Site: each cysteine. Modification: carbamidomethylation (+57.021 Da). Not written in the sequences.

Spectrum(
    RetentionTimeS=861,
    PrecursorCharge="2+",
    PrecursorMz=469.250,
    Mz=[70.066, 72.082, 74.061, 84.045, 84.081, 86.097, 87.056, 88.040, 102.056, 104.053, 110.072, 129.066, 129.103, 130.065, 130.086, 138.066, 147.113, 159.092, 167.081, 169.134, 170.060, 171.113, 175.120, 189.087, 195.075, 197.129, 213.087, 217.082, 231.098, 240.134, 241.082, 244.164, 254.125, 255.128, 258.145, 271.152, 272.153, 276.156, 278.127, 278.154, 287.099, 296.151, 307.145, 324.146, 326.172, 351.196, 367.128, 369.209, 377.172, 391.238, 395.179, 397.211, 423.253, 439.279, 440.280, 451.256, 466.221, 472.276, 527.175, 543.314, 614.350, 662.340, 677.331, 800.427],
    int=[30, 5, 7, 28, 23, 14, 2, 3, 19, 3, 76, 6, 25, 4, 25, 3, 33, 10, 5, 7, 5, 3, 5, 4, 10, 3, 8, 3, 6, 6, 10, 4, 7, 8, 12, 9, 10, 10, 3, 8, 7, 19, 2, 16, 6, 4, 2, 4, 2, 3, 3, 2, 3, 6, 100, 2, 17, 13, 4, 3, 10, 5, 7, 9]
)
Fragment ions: immonium P = 70.066, immonium V = 72.082, immonium E-18 = 84.045, immonium K-17 = 84.081, immonium E = 102.056, immonium H = 110.072, y1-18 = 129.103, y1-17 = 130.086, y1 = 147.113, immonium W = 159.092, internal-PV-28 = 169.134, internal-PV = 197.129, internal-AAP = 240.134, y2-18 = 258.145, y2 = 276.156, a2 = 296.151, b2 = 324.146, internal-PVE = 326.172, b3-18 = 377.172, b3 = 395.179, internal-APVE = 397.211, b4 = 466.221, y4 = 472.276, y5 = 543.314, y6 = 614.350, b6 = 662.340, y7 = 800.427
Sequence: HWAAPVEK
Estimated probability: 0.99
Explained intensity: 59%; Cleavages seen: 6 of 7; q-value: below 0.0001; Order taken from the database: P5-V6

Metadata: The digesting enzyme was trypsin. Precursors were fragmented using HCD.